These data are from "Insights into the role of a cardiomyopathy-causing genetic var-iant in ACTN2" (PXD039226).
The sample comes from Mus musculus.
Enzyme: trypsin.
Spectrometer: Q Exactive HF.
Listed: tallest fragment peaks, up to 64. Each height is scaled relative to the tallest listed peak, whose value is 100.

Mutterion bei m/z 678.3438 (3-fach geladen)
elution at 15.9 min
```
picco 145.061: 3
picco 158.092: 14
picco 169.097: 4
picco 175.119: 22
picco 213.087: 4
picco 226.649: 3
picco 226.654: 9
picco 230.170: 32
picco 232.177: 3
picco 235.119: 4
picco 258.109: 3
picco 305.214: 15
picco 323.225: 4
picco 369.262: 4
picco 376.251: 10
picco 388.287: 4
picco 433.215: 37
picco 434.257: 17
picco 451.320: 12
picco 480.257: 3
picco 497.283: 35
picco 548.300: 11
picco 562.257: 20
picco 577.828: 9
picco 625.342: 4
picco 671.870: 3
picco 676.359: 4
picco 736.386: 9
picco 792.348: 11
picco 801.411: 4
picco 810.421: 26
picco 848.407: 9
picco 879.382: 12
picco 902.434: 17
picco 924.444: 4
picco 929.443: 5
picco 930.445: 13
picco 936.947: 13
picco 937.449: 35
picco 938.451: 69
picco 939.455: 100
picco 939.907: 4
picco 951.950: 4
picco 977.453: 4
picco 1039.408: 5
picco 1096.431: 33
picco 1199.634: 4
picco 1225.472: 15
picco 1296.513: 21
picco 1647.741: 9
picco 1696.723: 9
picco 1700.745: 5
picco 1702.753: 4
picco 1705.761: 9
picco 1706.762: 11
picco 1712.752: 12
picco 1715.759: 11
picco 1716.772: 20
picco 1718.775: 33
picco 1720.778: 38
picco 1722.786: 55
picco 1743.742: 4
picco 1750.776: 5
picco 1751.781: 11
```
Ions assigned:
- y5, 433.22
- y11, 1096.43
- y1, 175.12
- y13, 1296.51
- y6, 562.26
- whole tag, 305.21
- y12, 1225.47
- y1-NH3, 158.09
- y9, 879.38
- y8, 792.35
- b8^2+, 736.39
- b5^2+, 577.83
- y10, 1039.41
- b1^2+, 369.26
- b7^2+, 671.87
- AEG internal, 258.11
Leading candidate: [TMTpro]-K[TMTpro]AEGC[Carbamidomethyl]STEEGSGGR - near certain, 99%
PTMs: a TMTpro tag on the N-terminus, a TMTpro tag on K1 and carbamidomethylation on C5
Precursor error: -2.2 ppm
Explained intensity: 25%
Cleavages seen: 10 of 13
Source protein: Cleavage and polyadenylation specificity factor subunit 1 (Cpsf1, Q9EPU4)
Taxon: Mus musculus
Order not fixed by the main ion series: G10-G13